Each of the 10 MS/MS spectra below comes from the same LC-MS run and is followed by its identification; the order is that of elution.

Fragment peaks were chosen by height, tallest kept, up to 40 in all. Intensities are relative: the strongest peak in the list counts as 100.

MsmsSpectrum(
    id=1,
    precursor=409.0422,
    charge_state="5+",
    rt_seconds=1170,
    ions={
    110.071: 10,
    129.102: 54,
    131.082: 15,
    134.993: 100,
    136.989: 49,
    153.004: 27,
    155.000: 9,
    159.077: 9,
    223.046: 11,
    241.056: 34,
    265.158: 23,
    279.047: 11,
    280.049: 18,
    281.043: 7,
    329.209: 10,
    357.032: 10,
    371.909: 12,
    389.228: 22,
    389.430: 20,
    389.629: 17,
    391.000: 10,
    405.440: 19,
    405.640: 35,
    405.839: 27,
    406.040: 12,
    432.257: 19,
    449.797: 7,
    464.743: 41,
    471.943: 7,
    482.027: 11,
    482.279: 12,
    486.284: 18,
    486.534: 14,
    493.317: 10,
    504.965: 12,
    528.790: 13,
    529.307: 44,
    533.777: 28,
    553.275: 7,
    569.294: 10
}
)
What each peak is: 129.102 (a2), 265.158 (y5^2), 329.209 (y6^2), 371.909 (y10^3), 389.228 (y17^5), 389.430 (y17^5 isotope), 389.629 (y17^5 2nd isotope), 405.440 (parent-H2O^5), 405.640 (parent-NH3^5), 405.839 (parent-NH3^5 isotope), 406.040 (parent-NH3^5 2nd isotope), 432.257 (y4), 449.797 (y8^2), 464.743 (b8^2), 493.317 (y9^2), 504.965 (b13^3), 528.790 (b9^2), 529.307 (y5)
Rank 1: VGCRRQLDKSKLKPGTRV (confidence 90%)
Monoisotopic mass: 2040.1738 Da

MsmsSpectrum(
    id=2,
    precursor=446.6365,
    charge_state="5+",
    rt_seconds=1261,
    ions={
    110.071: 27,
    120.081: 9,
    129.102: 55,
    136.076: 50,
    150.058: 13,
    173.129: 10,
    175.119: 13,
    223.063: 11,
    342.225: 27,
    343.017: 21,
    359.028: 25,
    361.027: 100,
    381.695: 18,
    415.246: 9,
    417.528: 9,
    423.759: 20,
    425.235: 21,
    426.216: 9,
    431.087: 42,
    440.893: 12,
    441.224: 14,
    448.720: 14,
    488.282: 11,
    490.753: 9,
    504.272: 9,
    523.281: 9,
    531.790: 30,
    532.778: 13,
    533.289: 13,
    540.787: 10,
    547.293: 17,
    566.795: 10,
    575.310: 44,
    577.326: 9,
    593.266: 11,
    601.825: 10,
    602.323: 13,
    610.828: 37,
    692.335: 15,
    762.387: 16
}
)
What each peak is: 110.071 (imm(H)), 136.076 (imm(Y)), 175.119 (y1), 342.225 (y5^2), 415.246 (y6-NH3^2), 423.759 (y6^2), 448.720 (b8^2), 488.282 (y7^2), 523.281 (y8-NH3^2), 531.790 (y8^2), 540.787 (b10^2), 566.795 (y9-NH3^2), 575.310 (y9^2), 601.825 (y10-H2O^2), 602.323 (y10-NH3^2), 610.828 (y10^2), 692.335 (b13^2)
Rank 1: TNSNVRHSLASSEYPVRRR (confidence 90%)
Monoisotopic mass: 2228.1523 Da

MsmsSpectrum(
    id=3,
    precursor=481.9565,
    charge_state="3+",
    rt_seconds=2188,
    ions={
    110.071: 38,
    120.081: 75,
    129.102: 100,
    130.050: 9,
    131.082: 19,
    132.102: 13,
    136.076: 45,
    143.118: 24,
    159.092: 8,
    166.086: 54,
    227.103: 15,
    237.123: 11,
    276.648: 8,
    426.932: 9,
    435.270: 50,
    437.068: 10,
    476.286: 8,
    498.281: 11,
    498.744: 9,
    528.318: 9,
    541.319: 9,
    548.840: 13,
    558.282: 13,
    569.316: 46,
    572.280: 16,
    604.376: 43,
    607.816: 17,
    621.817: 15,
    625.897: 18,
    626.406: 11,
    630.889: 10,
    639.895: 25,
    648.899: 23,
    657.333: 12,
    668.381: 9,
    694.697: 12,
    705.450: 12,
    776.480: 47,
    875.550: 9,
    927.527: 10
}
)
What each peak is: 120.081 (imm(F)), 166.086 (y1), 237.123 (y2), 276.648 (b6-NH3^2), 476.286 (parent-NH3^3), 498.281 (b5), 541.319 (a6), 569.316 (b6), 604.376 (b12^2), 630.889 (b13-H2O^2), 639.895 (b13^2), 668.381 (b7), 705.450 (y6), 776.480 (y7), 875.550 (y8)
Rank 1: GRVGQAVALRAKAF (confidence 90%)
Monoisotopic mass: 1442.8470 Da

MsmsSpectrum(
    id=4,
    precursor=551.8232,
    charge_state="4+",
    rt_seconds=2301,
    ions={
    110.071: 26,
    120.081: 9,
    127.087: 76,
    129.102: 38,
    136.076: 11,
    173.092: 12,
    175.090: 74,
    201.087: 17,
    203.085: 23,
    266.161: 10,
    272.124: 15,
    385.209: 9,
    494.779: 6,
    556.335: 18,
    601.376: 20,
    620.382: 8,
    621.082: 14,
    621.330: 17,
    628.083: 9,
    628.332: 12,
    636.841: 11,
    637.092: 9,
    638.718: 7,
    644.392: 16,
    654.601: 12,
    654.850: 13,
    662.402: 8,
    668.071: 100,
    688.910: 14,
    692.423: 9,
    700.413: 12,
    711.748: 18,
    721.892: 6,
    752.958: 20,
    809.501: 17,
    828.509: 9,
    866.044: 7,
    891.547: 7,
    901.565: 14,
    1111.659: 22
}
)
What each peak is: 110.071 (imm(H)), 173.092 (int. AE-CO), 175.090 (a2), 201.087 (int. AE), 203.085 (b2), 266.161 (int. KH), 272.124 (int. AEA), 385.209 (int. AEAL), 556.335 (y11^2), 601.376 (y17^3), 620.382 (y12^2), 644.392 (y18^3), 668.071 (y19^3), 688.910 (y13^2), 700.413 (y7), 711.748 (y20^3), 752.958 (y14^2), 809.501 (y15^2), 828.509 (y8), 866.044 (y16^2), 901.565 (y17^2), 1111.659 (y11)
Rank 1: AMAEALIKHKPSVKGRAQLGV (confidence 99%)
Monoisotopic mass: 2203.2623 Da

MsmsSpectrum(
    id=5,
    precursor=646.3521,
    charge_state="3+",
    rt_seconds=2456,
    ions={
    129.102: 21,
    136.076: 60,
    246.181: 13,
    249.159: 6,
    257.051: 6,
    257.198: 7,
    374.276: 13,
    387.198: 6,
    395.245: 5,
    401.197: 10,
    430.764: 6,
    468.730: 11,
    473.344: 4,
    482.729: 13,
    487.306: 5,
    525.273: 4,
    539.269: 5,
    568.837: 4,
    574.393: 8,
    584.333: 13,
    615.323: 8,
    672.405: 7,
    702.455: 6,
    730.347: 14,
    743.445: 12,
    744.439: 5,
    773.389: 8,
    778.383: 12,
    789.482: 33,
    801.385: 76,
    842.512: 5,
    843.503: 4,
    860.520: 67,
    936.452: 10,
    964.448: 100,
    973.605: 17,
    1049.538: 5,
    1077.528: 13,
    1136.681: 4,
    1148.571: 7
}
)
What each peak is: 136.076 (imm(Y)), 246.181 (y2), 257.198 (int. KK), 374.276 (y3), 395.245 (y7^2), 401.197 (b9^2), 430.764 (y8^2), 473.344 (y4), 482.729 (b10^2), 487.306 (y9^2), 539.269 (b11^2), 568.837 (y10^2), 574.393 (y5), 584.333 (y17^3), 702.455 (y6), 730.347 (b8), 773.389 (b16-H2O^2), 789.482 (y7), 801.385 (b9), 842.512 (y8-H2O), 860.520 (y8), 936.452 (a10), 964.448 (b10), 973.605 (y9), 1049.538 (a11), 1077.528 (b11), 1148.571 (b12)
Rank 1: ADSRATAGAYIASQTVKKV (confidence 99%)
Monoisotopic mass: 1936.0378 Da

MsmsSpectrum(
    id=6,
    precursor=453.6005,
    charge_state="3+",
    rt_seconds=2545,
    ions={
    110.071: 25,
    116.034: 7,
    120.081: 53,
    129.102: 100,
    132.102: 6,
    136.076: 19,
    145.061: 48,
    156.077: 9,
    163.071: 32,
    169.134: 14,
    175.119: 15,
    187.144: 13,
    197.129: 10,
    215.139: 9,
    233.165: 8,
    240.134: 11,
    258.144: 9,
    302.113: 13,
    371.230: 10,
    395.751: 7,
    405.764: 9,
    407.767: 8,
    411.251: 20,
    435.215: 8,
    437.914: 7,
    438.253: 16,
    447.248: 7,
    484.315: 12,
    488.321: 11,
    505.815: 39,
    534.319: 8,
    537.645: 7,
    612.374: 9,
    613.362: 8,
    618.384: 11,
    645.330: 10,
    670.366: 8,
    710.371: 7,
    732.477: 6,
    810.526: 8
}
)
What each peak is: 145.061 (y2-H2O), 163.071 (y2), 240.134 (b2-H2O), 258.144 (b2), 371.230 (b3), 438.253 (y8^2), 484.315 (b4), 612.374 (b5)
Rank 1: KELIQKELTIGS (confidence 90%)
Monoisotopic mass: 1357.7817 Da

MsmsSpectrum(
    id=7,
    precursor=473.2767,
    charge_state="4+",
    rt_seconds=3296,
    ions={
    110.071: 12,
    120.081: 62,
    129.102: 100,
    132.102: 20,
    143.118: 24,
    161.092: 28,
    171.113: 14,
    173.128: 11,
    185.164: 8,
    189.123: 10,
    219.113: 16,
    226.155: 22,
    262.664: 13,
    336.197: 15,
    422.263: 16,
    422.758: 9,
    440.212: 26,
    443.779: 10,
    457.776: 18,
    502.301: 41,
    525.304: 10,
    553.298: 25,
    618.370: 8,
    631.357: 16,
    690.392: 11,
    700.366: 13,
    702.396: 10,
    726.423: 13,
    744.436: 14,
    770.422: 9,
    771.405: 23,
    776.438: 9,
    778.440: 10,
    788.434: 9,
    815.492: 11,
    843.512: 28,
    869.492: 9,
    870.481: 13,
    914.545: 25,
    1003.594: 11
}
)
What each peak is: 120.081 (imm(F)), 161.092 (y2), 440.212 (b4-NH3), 502.301 (y9^2), 553.298 (b5-NH3), 631.357 (int. PKNYK), 700.366 (b6-NH3), 744.436 (y14-NH3^2), 770.422 (b7-H2O), 771.405 (b7-NH3), 778.440 (y7), 788.434 (b7), 869.492 (b8-H2O), 870.481 (b8-NH3), 1003.594 (y9)
Rank 1: QEKALFAVPKNYKLVAA (confidence 90%)
Monoisotopic mass: 1889.0775 Da

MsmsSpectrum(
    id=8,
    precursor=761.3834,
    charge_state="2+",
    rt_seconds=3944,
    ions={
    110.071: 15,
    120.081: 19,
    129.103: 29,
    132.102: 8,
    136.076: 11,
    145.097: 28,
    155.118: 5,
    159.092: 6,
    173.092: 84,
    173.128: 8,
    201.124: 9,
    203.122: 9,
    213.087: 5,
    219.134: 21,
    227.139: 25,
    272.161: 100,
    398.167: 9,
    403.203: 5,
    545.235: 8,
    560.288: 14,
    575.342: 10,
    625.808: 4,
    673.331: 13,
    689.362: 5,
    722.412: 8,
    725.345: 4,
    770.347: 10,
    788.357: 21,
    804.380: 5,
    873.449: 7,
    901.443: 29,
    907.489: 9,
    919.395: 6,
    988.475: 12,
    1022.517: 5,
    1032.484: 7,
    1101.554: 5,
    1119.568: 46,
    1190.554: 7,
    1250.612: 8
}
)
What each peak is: 120.081 (imm(F)), 132.102 (y1), 145.097 (a2), 173.092 (b2), 201.124 (y2-H2O), 213.087 (int. PD), 219.134 (y2), 272.161 (b3), 398.167 (int. PDGQ), 403.203 (b4), 545.235 (int. PDGQF), 560.288 (y10^2), 575.342 (y5), 625.808 (y11^2), 673.331 (int. PDGQFK), 722.412 (y6), 907.489 (y8), 1022.517 (y9), 1101.554 (y10-H2O), 1119.568 (y10), 1190.554 (b11), 1250.612 (y11)
Rank 1: TAVMPDGQFKDISL (confidence 99%)
Monoisotopic mass: 1520.7545 Da

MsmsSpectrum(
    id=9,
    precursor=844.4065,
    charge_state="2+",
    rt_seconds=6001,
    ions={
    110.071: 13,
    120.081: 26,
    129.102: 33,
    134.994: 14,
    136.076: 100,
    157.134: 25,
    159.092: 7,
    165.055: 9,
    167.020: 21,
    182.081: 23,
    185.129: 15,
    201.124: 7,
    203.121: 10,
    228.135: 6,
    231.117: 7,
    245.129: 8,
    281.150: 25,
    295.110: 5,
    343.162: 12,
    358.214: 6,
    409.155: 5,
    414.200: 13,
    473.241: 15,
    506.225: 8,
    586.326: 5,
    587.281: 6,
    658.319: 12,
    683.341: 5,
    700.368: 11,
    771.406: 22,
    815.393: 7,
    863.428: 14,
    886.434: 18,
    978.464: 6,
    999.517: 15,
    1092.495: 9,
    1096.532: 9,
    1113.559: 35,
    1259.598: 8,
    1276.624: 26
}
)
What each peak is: 120.081 (imm(F)), 136.076 (imm(Y)), 157.134 (a2), 182.081 (y1), 185.129 (b2), 203.121 (int. MV-CO), 228.135 (int. IN), 231.117 (int. MV), 245.129 (int. PF), 281.150 (y2), 295.110 (int. YM), 343.162 (int. IND), 358.214 (int. PFI), 409.155 (int. NYM), 414.200 (b4), 473.241 (int. DPFI), 506.225 (int. DLNY), 586.326 (int. PFIDL), 658.319 (b6), 700.368 (int. PFIDLN), 771.406 (b7), 886.434 (b8), 999.517 (b9), 1096.532 (b10-NH3), 1113.559 (b10), 1259.598 (b11-NH3), 1276.624 (b11)
Rank 1: AINDPFIDLNYMVY (confidence 99%)
Monoisotopic mass: 1686.7963 Da

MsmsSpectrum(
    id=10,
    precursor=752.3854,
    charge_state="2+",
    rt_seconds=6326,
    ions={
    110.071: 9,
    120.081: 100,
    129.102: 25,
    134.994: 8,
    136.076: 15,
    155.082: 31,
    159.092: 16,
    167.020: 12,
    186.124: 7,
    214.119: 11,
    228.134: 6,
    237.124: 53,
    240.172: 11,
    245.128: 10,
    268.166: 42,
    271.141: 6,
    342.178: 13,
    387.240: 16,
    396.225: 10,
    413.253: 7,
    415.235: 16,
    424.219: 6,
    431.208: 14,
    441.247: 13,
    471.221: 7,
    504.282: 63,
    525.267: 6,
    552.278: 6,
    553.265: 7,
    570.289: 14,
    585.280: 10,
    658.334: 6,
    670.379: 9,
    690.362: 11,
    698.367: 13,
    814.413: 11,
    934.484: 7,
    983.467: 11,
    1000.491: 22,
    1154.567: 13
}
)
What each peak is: 120.081 (imm(F)), 155.082 (int. PG), 159.092 (imm(W)), 186.124 (int. VN-CO), 214.119 (int. VN), 228.134 (b3), 237.124 (y2), 245.128 (int. PF), 268.166 (int. PGL), 271.141 (int. GVN), 342.178 (b4), 413.253 (a5), 415.235 (int. PGLF), 424.219 (b5-NH3), 431.208 (int. PFW), 441.247 (b5), 504.282 (y5), 552.278 (b6-H2O), 553.265 (b6-NH3), 570.289 (b6), 585.280 (int. PFWPG), 690.362 (y6), 698.367 (int. PFWPGL), 814.413 (b8), 934.484 (y8), 983.467 (b9-NH3), 1000.491 (b9), 1154.567 (b11)
Rank 1: AGVNVEPFWPGLFA (confidence 99%)
Monoisotopic mass: 1502.7558 Da

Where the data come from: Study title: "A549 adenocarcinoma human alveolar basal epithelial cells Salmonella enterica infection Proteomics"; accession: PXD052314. The study covers Escherichia coli and Homo sapiens. Conditions of this sample: strain: A549; material: cells. Enzyme: none (no digestion step). The instrument was Orbitrap Exploris 480, and the fragmentation method was HCD.